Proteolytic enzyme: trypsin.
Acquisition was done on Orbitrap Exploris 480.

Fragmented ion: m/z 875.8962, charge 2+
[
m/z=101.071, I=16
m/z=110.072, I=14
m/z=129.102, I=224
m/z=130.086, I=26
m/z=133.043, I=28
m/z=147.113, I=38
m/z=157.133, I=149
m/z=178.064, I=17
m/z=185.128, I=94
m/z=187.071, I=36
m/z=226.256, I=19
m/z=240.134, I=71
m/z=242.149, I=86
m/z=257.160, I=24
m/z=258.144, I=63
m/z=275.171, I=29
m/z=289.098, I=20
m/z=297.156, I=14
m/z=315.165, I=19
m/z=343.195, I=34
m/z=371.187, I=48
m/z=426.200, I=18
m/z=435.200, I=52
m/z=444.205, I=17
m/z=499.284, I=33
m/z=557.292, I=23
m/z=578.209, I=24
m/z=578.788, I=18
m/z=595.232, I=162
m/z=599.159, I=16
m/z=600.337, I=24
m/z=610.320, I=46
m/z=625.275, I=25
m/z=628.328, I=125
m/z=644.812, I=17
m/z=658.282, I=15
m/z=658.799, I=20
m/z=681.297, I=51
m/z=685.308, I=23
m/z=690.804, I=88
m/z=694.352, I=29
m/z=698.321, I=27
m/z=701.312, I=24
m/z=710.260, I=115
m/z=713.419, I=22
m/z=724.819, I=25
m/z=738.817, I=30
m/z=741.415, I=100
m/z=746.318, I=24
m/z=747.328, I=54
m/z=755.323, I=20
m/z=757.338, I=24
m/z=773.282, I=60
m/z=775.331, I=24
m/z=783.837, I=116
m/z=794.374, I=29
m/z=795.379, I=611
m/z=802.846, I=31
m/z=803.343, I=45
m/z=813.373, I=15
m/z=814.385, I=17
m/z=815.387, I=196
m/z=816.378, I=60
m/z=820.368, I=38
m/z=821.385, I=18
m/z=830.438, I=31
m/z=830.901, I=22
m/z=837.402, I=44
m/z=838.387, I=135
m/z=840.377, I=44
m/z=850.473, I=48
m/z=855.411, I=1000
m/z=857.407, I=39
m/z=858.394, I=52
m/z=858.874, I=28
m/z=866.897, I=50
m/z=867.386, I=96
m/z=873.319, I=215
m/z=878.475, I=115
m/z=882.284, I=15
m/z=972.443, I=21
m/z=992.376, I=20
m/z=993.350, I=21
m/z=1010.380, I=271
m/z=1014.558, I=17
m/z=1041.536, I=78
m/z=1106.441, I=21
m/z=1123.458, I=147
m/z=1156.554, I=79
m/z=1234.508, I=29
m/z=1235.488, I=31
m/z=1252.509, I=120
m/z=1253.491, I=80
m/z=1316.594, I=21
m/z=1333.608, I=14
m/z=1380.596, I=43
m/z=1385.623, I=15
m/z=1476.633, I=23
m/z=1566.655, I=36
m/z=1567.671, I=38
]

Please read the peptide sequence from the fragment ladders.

Precursor m/z = 875.8962, charge = 2+, neutral mass = 1749.778 Da.

From the C-terminus, the y series, with water plus one proton (19.018) as its origin:
y1 147.113: +128.095 = K
y2 275.171: +128.058 = Q
y3 435.200: +160.029 = C(+57.02)
y4 595.232: +160.032 = C(+57.02)
y5 710.260: +115.028 = D
y6 873.319: +163.059 = Y
y7 1010.380: +137.061 = H
y8 1123.458: +113.078 = L/I
y9 1252.509: +129.051 = E
y10 1380.596: +128.087 = K
y12 1566.655: +186.059 = tentatively A + D, or E + G, order unknown
The whole peptide (MH+) lies 184.13 above the last y ion, matching tentatively A + L/I, order unknown

The b series goes from the N-terminus, and its starting value is a proton (1.007):
b2 185.128: +184.121 = tentatively A + L/I, order unknown
b3 242.149: +57.021 = G
b4 371.187: +129.038 = E
b5 499.284: +128.097 = K
b6 628.328: +129.044 = E
b7 741.415: +113.087 = L/I
b8 878.475: +137.060 = H
b9 1041.536: +163.061 = Y
b10 1156.554: +115.018 = D
b11 1316.594: +160.040 = C(+57.02)
b12 1476.633: +160.039 = C(+57.02)
Remainder from the last b ion to MH+ minus water: 256.14 = tentatively K + Q, order unknown

That gives [gap 184.121]GEKELHYDC[+57.0215]C[+57.0215]QK; these steps do not settle the rest. Leu and Ile weigh the same, so both are written L.

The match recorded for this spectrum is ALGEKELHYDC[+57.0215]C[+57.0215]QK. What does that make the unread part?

184.121 Da is AL, whose residues add up to 184.121.
The peptide's calculated mass is 1749.781 Da.

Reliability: confident
Identified fragments:
- 101.071: Imm-Q
- 110.072: Imm-H
- 129.102: y(1)-18
- 130.086: y(1)-17
- 133.043: Imm-C(cam)
- 147.113: y(1)
- 157.133: a(2)
- 185.128: b(2)
- 187.071: internal-GE
- 242.149: b(3)
- 257.160: y(2)-18
- 258.144: y(2)-17
- 275.171: y(2)
- 289.098: internal-C[+57.0215]Q
- 297.156: internal-GEK-18
- 315.165: internal-GEK
- 343.195: a(4)
- 371.187: b(4)
- 435.200: y(3)
- 444.205: internal-GEKE
- 499.284: b(5)
- 578.209: y(4)-17
- 578.788: b(10)(2+)
- 595.232: y(4)
- 599.159: internal-YDC[+57.0215]C[+57.0215]
- 600.337: a(6)
- 610.320: b(6)-18
- 628.328: b(6)
- 658.799: b(11)(2+)
- 690.804: y(10)(2+)
- 710.260: y(5)
- 713.419: a(7)
- 738.817: b(12)(2+)
- 741.415: b(7)
- 746.318: y(11)-18(2+)
- 755.323: y(11)(2+)
- 775.331: y(12)-17(2+)
- 783.837: y(12)(2+)
- 802.846: b(13)(2+)
- 803.343: b(13)(2+) iso1
- 840.377: y(13)(2+)
- 850.473: a(8)
- 866.897: parent-18(2+)
- 867.386: parent-17(2+)
- 873.319: y(6)
- 878.475: b(8)
- 992.376: y(7)-18
- 993.350: y(7)-17
- 1010.380: y(7)
- 1041.536: b(9)
- 1106.441: y(8)-17
- 1123.458: y(8)
- 1156.554: b(10)
- 1234.508: y(9)-18
- 1235.488: y(9)-17
- 1252.509: y(9)
- 1316.594: b(11)
- 1380.596: y(10)
- 1476.633: b(12)
- 1566.655: y(12)
- 1567.671: y(12) iso1